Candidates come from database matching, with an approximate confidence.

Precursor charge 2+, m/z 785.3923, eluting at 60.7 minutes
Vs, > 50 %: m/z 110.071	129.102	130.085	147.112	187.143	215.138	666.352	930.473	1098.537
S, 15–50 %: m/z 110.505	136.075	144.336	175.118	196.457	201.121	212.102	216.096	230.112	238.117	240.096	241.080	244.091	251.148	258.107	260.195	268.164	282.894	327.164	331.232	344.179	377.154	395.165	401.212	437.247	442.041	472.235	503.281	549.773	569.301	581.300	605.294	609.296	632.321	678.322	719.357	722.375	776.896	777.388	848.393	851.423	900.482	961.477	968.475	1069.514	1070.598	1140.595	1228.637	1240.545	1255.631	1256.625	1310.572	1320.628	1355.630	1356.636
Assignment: TIEQHIESEGDALK, 0.99
PTMs: none; Molecular formula: C66H108N18O26; Error: +1.2 ppm; Cleavages seen: 11 of 13; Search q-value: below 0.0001; Residues the ladder does not order: T1-I2, G10-D11
Peaks accounted for:
110.07  immonium H
129.10  y1-H2O
130.09  y1-NH3
147.11  y1
187.14  a2
215.14  b2
230.11  internal EQ-CO
240.10  internal EQ-H2O
244.09  internal GDA
251.15  internal HI
258.11  internal EQ
260.20  y2
331.23  y3
344.18  b3
377.15  internal EQH-H2O
395.17  internal EQH
472.24  b4
503.28  y5
549.77  y10²⁺
581.30  a5
605.29  y11-NH3²⁺
609.30  b5
632.32  y6
678.32  y12²⁺
719.36  y7
722.38  b6
848.39  y8
851.42  b7
961.48  y9
1098.54  y10
1310.57  b12
1355.63  y12
1356.64  y12 M+1

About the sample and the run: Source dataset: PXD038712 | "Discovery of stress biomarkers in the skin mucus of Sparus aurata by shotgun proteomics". Source species: Sparus aurata. The sample: material: skin mucus; treatment: hypoxia. Protease: trypsin. Which instrument? Q Exactive.